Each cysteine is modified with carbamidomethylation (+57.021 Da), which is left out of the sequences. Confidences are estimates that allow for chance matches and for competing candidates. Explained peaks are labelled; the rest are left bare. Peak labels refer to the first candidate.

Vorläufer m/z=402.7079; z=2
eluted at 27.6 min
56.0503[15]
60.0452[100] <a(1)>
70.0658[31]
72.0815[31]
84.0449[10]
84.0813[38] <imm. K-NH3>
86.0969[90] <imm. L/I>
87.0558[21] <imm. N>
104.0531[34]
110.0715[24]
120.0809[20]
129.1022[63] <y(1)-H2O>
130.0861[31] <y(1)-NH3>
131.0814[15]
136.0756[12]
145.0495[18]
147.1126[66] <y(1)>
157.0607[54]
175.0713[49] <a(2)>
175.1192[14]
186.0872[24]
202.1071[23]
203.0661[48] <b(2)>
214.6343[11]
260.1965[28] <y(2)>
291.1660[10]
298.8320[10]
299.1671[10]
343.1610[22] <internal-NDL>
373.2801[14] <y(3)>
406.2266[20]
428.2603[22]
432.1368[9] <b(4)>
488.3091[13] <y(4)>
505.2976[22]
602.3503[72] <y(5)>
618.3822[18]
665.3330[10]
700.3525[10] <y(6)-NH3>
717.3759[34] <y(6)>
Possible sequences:
  SDNDLLK (0.99)
Molecular formula: C33H57N9O14; Precursor error: -1.6 ppm; Share of listed intensity explained: 61%; Cleavages seen: 6 of 6; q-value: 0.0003; Species: Homo sapiens; Observed mass: 803.401 Da; Residues the ladder does not order: none

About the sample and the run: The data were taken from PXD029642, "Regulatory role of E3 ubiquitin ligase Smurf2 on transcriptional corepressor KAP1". Sample source (organism): Homo sapiens. Sample details: strain: HEK293T; material: cells; genotype: FLAG-KAP1 overexpression. Digestion was done with trypsin. The spectra come from Q Exactive, and fragmentation was by HCD.